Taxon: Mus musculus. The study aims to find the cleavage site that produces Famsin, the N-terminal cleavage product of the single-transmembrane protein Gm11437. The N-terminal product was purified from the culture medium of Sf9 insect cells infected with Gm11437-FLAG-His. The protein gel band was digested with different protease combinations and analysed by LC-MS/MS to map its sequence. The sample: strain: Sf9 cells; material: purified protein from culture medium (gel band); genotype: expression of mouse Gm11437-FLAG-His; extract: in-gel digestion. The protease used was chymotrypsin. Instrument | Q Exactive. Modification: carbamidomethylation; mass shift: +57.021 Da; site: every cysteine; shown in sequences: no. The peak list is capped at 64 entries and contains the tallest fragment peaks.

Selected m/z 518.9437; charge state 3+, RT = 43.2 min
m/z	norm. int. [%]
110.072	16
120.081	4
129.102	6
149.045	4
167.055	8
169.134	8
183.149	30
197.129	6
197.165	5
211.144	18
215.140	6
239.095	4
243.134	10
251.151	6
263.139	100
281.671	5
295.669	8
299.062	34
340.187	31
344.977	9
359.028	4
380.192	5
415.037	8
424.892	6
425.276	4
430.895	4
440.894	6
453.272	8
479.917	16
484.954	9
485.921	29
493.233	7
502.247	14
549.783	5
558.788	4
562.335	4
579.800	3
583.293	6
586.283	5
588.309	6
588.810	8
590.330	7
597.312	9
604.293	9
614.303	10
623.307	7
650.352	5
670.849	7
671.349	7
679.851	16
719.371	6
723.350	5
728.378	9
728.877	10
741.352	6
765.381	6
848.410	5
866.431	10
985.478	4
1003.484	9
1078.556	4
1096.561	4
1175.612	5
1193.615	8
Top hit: VPLEIHTDTKGTPF
Posterior probability: 99%
Theoretical neutral mass: 1553.8090 Da; Matched intensity: 65%; Bond coverage: 9 of 13; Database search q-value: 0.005
Marked peaks:
110.072	imm. H
120.081	imm. F
169.134	a2
183.149	PL-28 internal
197.129	b2
211.144	PL internal
215.140	LE-28 internal
243.134	LE internal
251.151	IH internal
263.139	y2
340.187	PLE internal
380.192	EIH internal
453.272	PLEI internal
485.921	y13^3
502.247	y9^2
549.783	y10-18^2
558.788	y10^2
590.330	PLEIH internal
614.303	y11-18^2
623.307	y11^2
650.352	y6
670.849	y12-18^2
671.349	y12-18^2 M+1
679.851	y12^2
719.371	y13-18^2
728.378	y13^2
728.877	y13^2 M+1
765.381	y7
848.410	y8-18
866.431	y8
985.478	y9-18
1003.484	y9